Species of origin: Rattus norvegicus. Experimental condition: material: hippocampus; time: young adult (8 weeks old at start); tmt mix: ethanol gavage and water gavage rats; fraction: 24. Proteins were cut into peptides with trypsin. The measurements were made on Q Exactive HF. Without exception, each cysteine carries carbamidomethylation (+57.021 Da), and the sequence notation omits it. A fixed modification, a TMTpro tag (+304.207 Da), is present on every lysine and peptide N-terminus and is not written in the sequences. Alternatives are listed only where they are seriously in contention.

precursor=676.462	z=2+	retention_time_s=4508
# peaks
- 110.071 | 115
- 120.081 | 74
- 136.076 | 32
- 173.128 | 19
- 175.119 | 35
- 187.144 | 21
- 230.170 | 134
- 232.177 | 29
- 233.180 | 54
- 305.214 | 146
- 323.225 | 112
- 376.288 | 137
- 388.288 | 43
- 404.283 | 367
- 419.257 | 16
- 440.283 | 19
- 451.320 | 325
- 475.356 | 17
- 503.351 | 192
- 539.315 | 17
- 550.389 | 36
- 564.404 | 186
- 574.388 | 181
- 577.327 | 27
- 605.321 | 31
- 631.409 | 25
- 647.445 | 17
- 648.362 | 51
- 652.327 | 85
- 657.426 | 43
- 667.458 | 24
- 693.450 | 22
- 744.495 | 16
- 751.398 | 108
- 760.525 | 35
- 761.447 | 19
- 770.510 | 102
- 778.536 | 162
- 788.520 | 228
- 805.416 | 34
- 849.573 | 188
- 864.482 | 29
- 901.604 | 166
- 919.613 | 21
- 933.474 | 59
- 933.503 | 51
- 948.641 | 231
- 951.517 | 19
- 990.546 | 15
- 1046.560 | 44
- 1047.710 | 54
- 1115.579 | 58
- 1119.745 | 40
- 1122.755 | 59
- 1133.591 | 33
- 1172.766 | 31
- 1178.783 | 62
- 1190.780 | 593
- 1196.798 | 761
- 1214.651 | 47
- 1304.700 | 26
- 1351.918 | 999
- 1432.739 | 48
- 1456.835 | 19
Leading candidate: VVATLLK
Conf.: strong, 95%
Formula: C51[13C]14H116N10[15N]4O15; Calculated monoisotopic mass: 1350.9096 Da; Bonds covered: 5 of 6; Taxon: Rattus norvegicus; Precursor neutral mass: 1350.909 Da; Order taken from the database: T4-L5
Assignments: 451.320 -> y1+ | 564.404 -> y2+ | 778.536 -> y4+ | 849.573 -> y5+ | 948.641 -> y6+ | 404.283 -> b1+ | 503.351 -> b2+ | 574.388 -> b3+ | 788.520 -> b5+ | 901.604 -> b6+ | 760.525 -> y4-H2O+ | 657.426 -> b4-H2O+ | 770.510 -> b5-H2O+ | 376.288 -> a1+ | 475.356 -> a2+ | 667.458 -> precursor-H2O++ | 1351.918 -> precursor+ | 305.214 -> tag ion